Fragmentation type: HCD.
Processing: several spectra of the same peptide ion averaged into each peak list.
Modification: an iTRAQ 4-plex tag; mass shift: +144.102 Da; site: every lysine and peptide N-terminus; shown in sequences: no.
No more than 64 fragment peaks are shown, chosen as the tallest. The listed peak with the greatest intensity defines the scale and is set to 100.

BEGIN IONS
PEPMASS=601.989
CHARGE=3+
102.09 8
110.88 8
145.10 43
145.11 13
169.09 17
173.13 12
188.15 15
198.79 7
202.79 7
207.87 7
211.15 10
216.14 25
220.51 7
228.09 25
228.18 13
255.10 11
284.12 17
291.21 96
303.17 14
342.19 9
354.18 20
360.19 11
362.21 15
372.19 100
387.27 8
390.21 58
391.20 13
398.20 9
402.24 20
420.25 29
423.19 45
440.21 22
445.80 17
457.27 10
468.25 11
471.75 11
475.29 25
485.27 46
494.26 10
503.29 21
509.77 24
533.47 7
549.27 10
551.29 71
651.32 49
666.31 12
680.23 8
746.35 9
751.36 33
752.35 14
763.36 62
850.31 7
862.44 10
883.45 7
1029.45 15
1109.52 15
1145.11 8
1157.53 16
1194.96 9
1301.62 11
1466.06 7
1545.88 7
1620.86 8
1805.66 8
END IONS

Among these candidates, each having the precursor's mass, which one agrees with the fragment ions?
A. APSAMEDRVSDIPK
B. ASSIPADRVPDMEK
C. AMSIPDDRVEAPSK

B, peptide ASSIPADRVPDMEK.

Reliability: very high
Identified fragments: whole tag 145.10, internal-PA 169.09, a(1) 188.15, b(1) 216.14, internal-PAD 284.12, y(1) 291.21, b(2) 303.17, a(3) 362.21, b(3)-H2O 372.19, b(3) 390.21, b(3) isotope 391.20, y(2)-H2O 402.24, y(2) 420.25, internal-PADR 440.21, internal-DRVP 468.25, b(8)++ 471.75, a(4) 475.29, b(4)-H2O 485.27, b(4) 503.29, y(7)++ 509.77, y(3) 551.29, y(10)++ 651.32, y(4) 666.31, y(5)-NH3 746.35, y(5) 763.36, y(6) 862.44